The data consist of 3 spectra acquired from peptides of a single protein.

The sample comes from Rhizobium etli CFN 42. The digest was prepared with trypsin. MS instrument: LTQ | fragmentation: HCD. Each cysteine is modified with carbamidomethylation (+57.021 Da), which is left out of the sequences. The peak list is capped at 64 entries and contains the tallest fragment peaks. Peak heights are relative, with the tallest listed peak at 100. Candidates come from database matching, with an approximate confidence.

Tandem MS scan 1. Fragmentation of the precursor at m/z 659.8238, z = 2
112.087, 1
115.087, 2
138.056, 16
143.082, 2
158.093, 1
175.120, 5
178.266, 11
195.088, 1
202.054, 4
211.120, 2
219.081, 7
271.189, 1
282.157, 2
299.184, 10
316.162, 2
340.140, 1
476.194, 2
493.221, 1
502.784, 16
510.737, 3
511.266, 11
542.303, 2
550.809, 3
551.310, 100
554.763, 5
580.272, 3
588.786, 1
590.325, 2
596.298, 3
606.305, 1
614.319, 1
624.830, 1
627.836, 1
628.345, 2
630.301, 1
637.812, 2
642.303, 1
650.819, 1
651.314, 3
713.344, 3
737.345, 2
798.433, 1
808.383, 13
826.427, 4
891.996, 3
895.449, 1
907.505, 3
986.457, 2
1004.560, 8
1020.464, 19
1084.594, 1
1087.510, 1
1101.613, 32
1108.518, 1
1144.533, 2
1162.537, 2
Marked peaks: 175.120 = y1 +R, 493.221 = y4 +CTG, 606.305 = y5 +I, 737.345 = y6 +M, 808.383 = y7 +A, 1020.464 = y9 +PD, 510.737 = y9(2+), 588.786 = y10(2+) +R, 143.082 = b2 +AA, 299.184 = b3 +R, 511.266 = b5 +PD, 713.344 = b7 +AM, 826.427 = b8 +I, 986.457 = b9 +C, 1087.510 = b10 +T, 1144.533 = b11 +G, 158.093 = y1-NH3, 316.162 = y3-NH3, 476.194 = y4-NH3, 580.272 = y10-NH3(2+), 282.157 = b3-NH3, 115.087 = a2, 271.189 = a3, 798.433 = a8, 650.819 = parent-H2O(2+), 651.314 = parent-NH3(2+), 112.087 = imm R-NH3
Interpretation: AARPDAMICTGR [confident]

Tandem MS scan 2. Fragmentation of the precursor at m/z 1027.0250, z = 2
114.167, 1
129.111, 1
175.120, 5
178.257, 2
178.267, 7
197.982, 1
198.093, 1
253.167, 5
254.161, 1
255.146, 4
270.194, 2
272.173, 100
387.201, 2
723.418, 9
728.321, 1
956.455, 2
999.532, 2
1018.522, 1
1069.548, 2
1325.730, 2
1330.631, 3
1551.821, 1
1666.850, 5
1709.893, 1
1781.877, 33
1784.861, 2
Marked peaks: 175.120 = y1 +R, 272.173 = y2 +P, 387.201 = y3 +D, 728.321 = y6 +PED, 1330.631 = y11, 270.194 = b2 +IR, 723.418 = b6, 999.532 = b8 +FE, 1325.730 = b11 +VIN, 1551.821 = b13 +PE, 1666.850 = b14 +D, 1781.877 = b15 +D, 254.161 = y2-H2O, 255.146 = y2-NH3, 253.167 = b2-NH3, 1018.522 = parent-NH3(2+)
Interpretation: IRPLQDFEVINPEDDPR [confident]

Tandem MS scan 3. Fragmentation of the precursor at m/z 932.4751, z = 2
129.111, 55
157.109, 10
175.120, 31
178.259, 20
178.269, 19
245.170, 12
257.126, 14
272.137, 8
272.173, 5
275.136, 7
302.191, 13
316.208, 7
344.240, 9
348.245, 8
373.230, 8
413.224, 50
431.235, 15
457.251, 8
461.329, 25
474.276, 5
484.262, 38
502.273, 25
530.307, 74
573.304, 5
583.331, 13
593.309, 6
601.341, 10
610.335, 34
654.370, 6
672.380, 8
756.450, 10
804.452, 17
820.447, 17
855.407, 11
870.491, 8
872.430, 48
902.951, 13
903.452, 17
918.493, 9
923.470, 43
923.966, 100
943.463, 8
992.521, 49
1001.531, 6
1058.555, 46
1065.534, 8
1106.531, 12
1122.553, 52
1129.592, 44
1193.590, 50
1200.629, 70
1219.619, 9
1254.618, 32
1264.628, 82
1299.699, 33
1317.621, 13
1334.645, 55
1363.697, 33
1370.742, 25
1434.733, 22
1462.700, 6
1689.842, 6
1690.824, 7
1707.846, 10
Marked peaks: 175.120 = y1 +R, 530.307 = y4 +QLN, 992.521 = y8, 1254.618 = y10 +FD, 1707.846 = y14, 610.335 = b5, 872.430 = b7 +FD, 943.463 = b8 +A, 1106.531 = b9 +Y, 1219.619 = b10 +L, 1334.645 = b11 +D, 1462.700 = b12 +Q, 1689.842 = b14 +LN, 157.109 = y1-H2O, 272.137 = y2-NH3, 1690.824 = y14-NH3, 593.309 = b5-NH3, 855.407 = b7-NH3, 1317.621 = b11-NH3, 923.470 = parent-H2O(2+), 923.966 = parent-NH3(2+)
Interpretation: RPIQDFDAYLDQLNR [confident]

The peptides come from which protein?
Malate dehydrogenase (Oxaloacetate decarboxylating) (NADP+) protein (dme, Q2K7Q1).

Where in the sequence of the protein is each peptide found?
AARPDAMICTGR (312-323), RPIQDFDAYLDQLNR (420-434), IRPLQDFEVINPEDDPR (503-519).

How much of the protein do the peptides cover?
6% (44 of 770 residues).